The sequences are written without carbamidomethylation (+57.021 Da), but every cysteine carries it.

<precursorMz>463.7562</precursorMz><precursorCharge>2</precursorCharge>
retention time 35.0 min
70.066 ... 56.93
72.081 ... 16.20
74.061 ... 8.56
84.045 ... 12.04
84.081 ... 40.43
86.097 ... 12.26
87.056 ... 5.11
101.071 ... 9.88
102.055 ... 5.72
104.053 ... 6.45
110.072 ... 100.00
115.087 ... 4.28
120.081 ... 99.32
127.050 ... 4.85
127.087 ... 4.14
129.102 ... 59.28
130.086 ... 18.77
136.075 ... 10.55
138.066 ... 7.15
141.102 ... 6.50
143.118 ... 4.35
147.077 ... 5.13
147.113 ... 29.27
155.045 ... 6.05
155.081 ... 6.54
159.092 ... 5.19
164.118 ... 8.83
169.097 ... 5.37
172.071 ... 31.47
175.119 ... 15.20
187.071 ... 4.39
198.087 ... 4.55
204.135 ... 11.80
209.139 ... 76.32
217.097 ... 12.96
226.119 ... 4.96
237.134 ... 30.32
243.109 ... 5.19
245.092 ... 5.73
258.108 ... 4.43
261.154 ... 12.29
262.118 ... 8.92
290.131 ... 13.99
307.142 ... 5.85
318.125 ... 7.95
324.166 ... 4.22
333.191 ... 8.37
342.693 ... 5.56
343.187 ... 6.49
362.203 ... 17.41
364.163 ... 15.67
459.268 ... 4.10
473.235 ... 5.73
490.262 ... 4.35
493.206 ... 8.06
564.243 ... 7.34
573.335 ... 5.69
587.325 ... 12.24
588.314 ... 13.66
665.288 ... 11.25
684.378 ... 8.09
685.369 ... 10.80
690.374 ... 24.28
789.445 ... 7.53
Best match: HVSLQTGGK
Confidence: 0.99
Modifications: none
Theoretical neutral mass: 925.4981 Da
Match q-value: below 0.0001
Protein: PRISE-like Rossmann-fold domain-containing protein (LOC100813467, I1K843)
Location: 139-147
Taxon: Glycine max
Neutral mass: 925.498 Da
Stretches of unproven order: none
Fragment ions: imm. H (110.072); a(2) (209.139); y(1)-18 (129.102); imm. K-17 (84.081); b(2) (237.134); y(1) (147.113); y(7) (690.374); y(1)-17 (130.086); y(4) (362.203); imm. V (72.081); y(3) (261.154); imm. L/I (86.097); imm. Q-17 (84.045); y(2) (204.135); imm. Q (101.071); imm. T (74.061); y(8) (789.445); y(5)-17 (473.235); y(5) (490.262); b(3) (324.166)

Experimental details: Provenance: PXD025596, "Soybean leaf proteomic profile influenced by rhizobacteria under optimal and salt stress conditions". This sample is of Glycine max origin. Sample details: material: leaf; setting: growth chamber, vermiculite; time: 28 days after planting. Cleaved with trypsin. Note that the instrument was Q Exactive HF.